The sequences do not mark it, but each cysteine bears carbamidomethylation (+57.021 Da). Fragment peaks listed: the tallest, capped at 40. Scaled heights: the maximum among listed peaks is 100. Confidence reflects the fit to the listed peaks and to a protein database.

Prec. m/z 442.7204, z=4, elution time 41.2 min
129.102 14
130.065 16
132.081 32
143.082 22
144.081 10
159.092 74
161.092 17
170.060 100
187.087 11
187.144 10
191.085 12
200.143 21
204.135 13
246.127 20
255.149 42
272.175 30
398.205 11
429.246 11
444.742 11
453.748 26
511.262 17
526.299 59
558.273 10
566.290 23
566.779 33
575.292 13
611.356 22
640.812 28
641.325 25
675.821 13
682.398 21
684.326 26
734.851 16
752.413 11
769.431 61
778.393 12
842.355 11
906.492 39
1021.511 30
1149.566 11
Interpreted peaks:
| m/z | ion |
|---|---|
| 129.102 | y1-H2O |
| 159.092 | immonium W |
| 204.135 | y2 |
| 272.175 | a2 |
| 429.246 | y4 |
| 444.742 | y8-H2O^2 |
| 453.748 | y8^2 |
| 511.262 | y9^2 |
| 526.299 | y5 |
| 566.290 | y10-H2O^2 |
| 566.779 | y10-NH3^2 |
| 575.292 | y10^2 |
| 640.812 | y11^2 |
| 675.821 | y12-NH3^2 |
| 682.398 | y6 |
| 684.326 | y12^2 |
| 734.851 | y13^2 |
| 752.413 | y7-NH3 |
| 769.431 | y7 |
| 906.492 | y8 |
| 1021.511 | y9 |
| 1149.566 | y10 |
Possible peptides:
* WLTSMQDHSRPPQGK (confidence 99%)
Mods: none
Precursor mass error: +0.1 ppm
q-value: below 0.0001
Protein match: Gem-associated protein 5 (GEMIN5, Q8TEQ6)
Species: Homo sapiens
Residues the ladder does not order: W1-L2, P12-Q13, G14-K15

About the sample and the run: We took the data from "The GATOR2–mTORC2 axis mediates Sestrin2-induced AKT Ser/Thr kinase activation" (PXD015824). The biological source of the sample is Homo sapiens. Conditions of this sample: strain: HepG2; material: cell lysate; extract: anti-Flag pull-down; time: 24 h after adenovirus. Cleavage enzyme: trypsin. Instrument: Orbitrap Fusion; fragmentation: HCD.